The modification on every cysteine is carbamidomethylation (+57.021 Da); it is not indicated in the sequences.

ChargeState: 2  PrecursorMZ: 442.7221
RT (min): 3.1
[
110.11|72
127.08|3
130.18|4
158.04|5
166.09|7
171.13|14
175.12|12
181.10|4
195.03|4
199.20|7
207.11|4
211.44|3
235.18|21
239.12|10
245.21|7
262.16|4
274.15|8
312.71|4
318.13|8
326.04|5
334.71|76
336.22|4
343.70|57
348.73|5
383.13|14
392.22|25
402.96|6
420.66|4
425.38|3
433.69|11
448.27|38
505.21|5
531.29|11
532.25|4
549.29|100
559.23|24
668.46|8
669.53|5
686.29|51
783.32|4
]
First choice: TPHTWSR
Certainty: 0.99
Molecular formula: C39H57N13O11 | Calculated mass: 883.4300 Da | Precursor mass error: -0.5 ppm | Share of listed intensity explained: 80% | Cleavages seen: 6 of 6 | Observed mass: 883.430 Da | Stretches of unproven order: none
Peak identities:
[
110.11|72 <H immonium>
127.08|3 <n/a>
130.18|4 <n/a>
158.04|5 <y1-NH3>
166.09|7 <n/a>
171.13|14 <a2>
175.12|12 <y1>
181.10|4 <b2-H2O>
195.03|4 <n/a>
199.20|7 <b2>
207.11|4 <n/a>
211.44|3 <n/a>
235.18|21 <n/a>
239.12|10 <n/a>
245.21|7 <y2-NH3>
262.16|4 <y2>
274.15|8 <n/a>
312.71|4 <n/a>
318.13|8 <b3-H2O>
326.04|5 <n/a>
334.71|76 <y5-H2O 2+>
336.22|4 <b3>
343.70|57 <y5 2+>
348.73|5 <n/a>
383.13|14 <y6-H2O 2+>
392.22|25 <y6 2+>
402.96|6 <n/a>
420.66|4 <n/a>
425.38|3 <n/a>
433.69|11 <parent-H2O 2+>
448.27|38 <y3>
505.21|5 <n/a>
531.29|11 <y4-H2O>
532.25|4 <n/a>
549.29|100 <y4>
559.23|24 <n/a>
668.46|8 <y5-H2O>
669.53|5 <n/a>
686.29|51 <y5>
783.32|4 <y6>
]

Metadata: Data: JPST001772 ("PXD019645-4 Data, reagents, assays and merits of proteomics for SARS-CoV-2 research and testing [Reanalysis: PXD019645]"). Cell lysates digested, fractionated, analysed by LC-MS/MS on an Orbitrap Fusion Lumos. Enzyme used for proteolysis: trypsin. MS/MS acquired on Orbitrap Fusion Lumos. Fragment masses are of low resolution, good to about 0.5 m/z.